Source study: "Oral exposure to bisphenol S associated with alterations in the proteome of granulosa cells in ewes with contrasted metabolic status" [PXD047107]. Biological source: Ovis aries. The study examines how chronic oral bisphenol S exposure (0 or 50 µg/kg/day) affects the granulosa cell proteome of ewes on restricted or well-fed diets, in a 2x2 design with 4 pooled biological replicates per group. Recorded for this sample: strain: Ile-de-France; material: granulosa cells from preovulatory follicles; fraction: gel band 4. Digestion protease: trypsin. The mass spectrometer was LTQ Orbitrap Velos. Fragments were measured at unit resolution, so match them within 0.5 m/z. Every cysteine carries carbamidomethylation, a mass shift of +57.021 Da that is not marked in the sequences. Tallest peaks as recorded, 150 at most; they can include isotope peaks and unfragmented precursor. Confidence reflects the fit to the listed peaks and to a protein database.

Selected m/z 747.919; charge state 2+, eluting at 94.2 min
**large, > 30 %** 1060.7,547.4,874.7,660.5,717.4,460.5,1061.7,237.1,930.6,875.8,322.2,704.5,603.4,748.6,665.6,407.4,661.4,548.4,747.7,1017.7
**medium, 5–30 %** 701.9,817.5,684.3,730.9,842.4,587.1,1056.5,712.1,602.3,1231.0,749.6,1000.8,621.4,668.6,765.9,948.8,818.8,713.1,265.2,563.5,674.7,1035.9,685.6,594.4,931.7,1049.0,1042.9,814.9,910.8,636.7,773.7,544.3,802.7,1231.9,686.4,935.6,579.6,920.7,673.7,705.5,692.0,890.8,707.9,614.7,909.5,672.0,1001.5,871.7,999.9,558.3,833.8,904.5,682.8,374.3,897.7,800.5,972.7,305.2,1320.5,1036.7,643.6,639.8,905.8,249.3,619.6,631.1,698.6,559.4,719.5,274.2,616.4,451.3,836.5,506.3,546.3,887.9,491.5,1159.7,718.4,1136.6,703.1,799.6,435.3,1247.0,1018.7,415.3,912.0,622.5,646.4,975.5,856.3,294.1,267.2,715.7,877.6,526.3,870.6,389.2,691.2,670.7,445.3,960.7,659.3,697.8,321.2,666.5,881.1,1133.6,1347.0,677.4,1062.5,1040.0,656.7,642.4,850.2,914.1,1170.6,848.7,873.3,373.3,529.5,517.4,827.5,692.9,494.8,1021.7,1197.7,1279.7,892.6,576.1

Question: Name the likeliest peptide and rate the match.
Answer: TYGIWTLLSSVVR
Reliability: 99%

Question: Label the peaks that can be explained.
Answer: {"237.1": "a2", "265.2": "b2", "274.2": "y2", "294.1": "a3", "322.2": "b3", "373.3": "y3", "435.3": "b4", "460.5": "y4", "529.5": "y5-H2O", "547.4": "y5", "548.4": "y5 13C", "603.4": "b5-H2O", "621.4": "b5", "622.5": "b5 13C", "642.4": "y6-H2O", "660.5": "y6", "661.4": "y6 13C", "773.7": "y7", "817.5": "b7-H2O", "874.7": "y8", "875.8": "y8 13C", "1060.7": "y9", "1061.7": "y9 13C"}

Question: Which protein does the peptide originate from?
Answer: Uncharacterized protein (A0AC11C482), residues 133 to 145 (other genes whose proteins hold it: 3).

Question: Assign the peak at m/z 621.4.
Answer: m/z 621.4 is due to b5, that is, the first 5 residues (TYGIW), charge 1+.